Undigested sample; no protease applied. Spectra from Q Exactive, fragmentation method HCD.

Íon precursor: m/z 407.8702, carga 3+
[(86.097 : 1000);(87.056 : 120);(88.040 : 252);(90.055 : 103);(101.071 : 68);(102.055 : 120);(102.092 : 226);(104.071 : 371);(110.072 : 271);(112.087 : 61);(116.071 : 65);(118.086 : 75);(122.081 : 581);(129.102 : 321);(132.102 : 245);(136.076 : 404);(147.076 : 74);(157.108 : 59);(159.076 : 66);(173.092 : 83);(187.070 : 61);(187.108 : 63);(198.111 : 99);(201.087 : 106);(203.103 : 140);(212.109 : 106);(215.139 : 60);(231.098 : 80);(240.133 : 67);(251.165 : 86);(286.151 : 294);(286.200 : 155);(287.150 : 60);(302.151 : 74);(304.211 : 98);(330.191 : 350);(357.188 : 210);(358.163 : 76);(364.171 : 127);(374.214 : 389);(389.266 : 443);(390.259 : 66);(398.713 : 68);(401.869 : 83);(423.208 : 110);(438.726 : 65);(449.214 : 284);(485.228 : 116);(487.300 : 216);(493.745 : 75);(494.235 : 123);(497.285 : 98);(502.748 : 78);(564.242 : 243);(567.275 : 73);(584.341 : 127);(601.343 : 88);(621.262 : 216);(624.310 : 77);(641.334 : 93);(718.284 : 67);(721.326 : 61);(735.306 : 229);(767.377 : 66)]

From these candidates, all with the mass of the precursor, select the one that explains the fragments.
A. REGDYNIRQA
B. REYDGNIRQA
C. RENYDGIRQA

Answer: B (REYDGNIRQA). The matched b and y ions number 8 for A, 10 for B and 6 for C.

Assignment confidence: confident, 99%
Annotated peaks: y1 at 90.055, y3 at 374.214, y4 at 487.300, y5 at 601.343, b2 at 286.151, b3 at 449.214, b4 at 564.242, b5 at 621.262, b6 at 735.306, b8²⁺ at 502.748, y2-NH3 at 201.087, y3-NH3 at 357.188, y6-NH3 at 641.334, b6-NH3 at 718.284, b8-H2O²⁺ at 493.745, b8-NH3²⁺ at 494.235, prec-H2O³⁺ at 401.869, immonium L/I at 86.097, immonium N at 87.056, immonium D at 88.040, immonium Q at 101.071, immonium E at 102.055, immonium R-NH3 at 112.087, immonium Y at 136.076